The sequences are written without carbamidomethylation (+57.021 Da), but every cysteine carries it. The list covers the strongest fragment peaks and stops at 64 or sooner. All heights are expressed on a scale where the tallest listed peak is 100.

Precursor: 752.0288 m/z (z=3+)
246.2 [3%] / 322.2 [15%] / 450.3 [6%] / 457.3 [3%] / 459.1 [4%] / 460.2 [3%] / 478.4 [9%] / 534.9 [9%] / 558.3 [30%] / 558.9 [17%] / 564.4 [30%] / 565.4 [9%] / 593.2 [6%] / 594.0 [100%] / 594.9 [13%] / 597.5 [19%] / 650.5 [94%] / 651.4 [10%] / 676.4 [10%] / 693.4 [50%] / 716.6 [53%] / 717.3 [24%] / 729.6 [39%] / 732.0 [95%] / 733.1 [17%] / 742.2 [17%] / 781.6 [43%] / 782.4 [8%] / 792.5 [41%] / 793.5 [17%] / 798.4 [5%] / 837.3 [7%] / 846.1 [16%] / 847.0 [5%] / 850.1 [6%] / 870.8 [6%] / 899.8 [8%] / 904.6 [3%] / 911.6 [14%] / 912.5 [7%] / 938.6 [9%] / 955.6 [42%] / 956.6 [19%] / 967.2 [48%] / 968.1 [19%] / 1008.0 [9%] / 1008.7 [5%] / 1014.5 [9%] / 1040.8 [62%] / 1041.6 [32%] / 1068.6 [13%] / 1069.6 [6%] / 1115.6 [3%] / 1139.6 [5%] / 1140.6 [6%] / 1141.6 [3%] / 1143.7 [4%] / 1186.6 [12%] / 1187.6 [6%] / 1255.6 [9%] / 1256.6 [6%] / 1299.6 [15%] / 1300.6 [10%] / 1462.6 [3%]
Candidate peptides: {"(carb)-EAGSQKDENLALYVENQFR": "leaning, 80%"}
Precursor neutral mass: 2253.065 Da
Ions assigned: 322.2 is y2; 450.3 is y3; 478.4 is y7(2+); 534.9 is y8(2+); 558.3 is b10(2+); 564.4 is y4; 565.4 is y4 isotope; 594.0 is b11(2+); 650.5 is b12(2+); 676.4 is y5-NH3; 693.4 is y5; 732.0 is b13(2+); 781.6 is b14(2+); 792.5 is y6; 793.5 is y6 isotope; 846.1 is b15(2+); 938.6 is y7-NH3; 955.6 is y7; 956.6 is y7 isotope; 967.2 is b17(2+); 1040.8 is b18(2+); 1068.6 is y8; 1069.6 is y8 isotope; 1115.6 is b10; 1139.6 is y9; 1186.6 is b11; 1187.6 is b11 isotope; 1299.6 is b12; 1300.6 is b12 isotope

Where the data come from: Organisms in this study: Homo sapiens and Mus musculus. Sample conditions: method: CID, ion trap MS/MS peak list (MaxQuant). Enzymatic digestion was performed using trypsin. Low-resolution MS/MS; allow 0.5 m/z on fragment masses.